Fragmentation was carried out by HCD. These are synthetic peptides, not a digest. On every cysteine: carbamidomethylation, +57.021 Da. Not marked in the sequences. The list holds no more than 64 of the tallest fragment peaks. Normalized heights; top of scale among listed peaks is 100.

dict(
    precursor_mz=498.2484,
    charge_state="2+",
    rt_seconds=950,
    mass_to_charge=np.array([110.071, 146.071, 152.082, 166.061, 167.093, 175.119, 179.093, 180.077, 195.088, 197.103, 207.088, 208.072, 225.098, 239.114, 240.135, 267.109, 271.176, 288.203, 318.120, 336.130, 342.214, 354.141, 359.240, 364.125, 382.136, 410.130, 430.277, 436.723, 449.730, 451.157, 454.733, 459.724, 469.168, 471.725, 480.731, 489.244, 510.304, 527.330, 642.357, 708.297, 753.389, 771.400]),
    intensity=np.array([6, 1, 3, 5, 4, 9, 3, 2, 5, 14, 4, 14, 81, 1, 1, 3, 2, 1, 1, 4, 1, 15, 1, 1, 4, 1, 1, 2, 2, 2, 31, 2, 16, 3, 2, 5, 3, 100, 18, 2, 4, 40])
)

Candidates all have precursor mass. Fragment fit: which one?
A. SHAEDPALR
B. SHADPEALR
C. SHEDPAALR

Result: C, SHEDPAALR.

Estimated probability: 0.99
Annotation: [(527.330, "y5"), (225.098, "b2"), (771.400, "y7"), (454.733, "y8^2"), (642.357, "y6"), (469.168, "b4"), (354.141, "b3"), (197.103, "a2"), (175.119, "y1"), (110.071, "H immonium"), (489.244, "prec-H2O^2"), (382.136, "internal-HED"), (207.088, "b2-H2O"), (753.389, "y7-H2O"), (336.130, "b3-H2O"), (267.109, "internal-HE"), (510.304, "y5-NH3"), (708.297, "b7"), (451.157, "b4-H2O"), (271.176, "y2-NH3"), (430.277, "y4"), (364.125, "internal-HED-H2O"), (359.240, "y3"), (288.203, "y2"), (342.214, "y3-NH3"), (239.114, "internal-HE-CO"), (240.135, "internal-PAA")]